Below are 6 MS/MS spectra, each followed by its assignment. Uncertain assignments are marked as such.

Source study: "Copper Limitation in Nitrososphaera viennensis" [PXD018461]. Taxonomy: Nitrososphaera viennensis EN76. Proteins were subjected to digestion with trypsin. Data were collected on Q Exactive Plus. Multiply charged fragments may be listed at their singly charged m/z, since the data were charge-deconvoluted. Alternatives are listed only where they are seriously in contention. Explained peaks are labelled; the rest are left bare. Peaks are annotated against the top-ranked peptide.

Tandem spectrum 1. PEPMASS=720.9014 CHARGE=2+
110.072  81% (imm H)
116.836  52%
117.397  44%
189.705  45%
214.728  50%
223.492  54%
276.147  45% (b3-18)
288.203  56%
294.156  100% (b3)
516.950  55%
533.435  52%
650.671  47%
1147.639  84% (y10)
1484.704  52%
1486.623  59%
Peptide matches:
1. GVHPTVIVDGYRK: 55%
2. something else: 45%

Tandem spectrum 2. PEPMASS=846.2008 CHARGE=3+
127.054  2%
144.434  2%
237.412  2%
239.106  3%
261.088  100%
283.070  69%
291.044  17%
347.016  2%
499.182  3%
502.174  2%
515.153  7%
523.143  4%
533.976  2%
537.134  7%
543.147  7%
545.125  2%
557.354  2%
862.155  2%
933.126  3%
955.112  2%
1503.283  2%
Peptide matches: no confident match

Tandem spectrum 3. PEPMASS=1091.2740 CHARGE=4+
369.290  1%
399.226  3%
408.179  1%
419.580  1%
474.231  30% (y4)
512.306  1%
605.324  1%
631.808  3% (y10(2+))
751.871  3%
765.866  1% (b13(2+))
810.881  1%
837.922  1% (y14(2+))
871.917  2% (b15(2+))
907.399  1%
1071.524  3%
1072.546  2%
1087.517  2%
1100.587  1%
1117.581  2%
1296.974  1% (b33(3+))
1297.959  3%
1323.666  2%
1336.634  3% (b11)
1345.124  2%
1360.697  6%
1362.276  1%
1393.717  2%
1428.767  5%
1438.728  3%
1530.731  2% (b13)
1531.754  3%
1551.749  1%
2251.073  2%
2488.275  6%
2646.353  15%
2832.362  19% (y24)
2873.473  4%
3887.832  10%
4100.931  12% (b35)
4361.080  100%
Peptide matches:
1. RWLFTSESVTEGHPDKVC[Carbamidomethyl]DQISDALLDEFLRQDPDSR: 60%
2. something else: 40%

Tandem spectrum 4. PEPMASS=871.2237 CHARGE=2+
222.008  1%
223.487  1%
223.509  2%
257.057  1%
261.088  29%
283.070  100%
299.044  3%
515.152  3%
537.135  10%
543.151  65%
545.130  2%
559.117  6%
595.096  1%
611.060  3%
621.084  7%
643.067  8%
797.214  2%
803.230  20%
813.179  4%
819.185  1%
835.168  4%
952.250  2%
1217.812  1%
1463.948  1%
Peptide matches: no confident match

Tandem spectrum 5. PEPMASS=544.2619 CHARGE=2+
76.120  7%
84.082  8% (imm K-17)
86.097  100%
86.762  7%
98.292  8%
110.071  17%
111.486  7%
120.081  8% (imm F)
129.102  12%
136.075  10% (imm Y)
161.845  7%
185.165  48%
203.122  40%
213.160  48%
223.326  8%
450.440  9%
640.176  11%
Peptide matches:
1. KSYDGQSFR: 55%
2. something else: 45%

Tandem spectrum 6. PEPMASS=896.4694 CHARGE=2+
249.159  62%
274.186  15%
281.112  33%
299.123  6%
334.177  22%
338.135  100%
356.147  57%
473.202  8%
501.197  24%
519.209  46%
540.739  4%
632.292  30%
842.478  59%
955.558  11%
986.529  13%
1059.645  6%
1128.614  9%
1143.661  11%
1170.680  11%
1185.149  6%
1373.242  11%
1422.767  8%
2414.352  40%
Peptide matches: unknown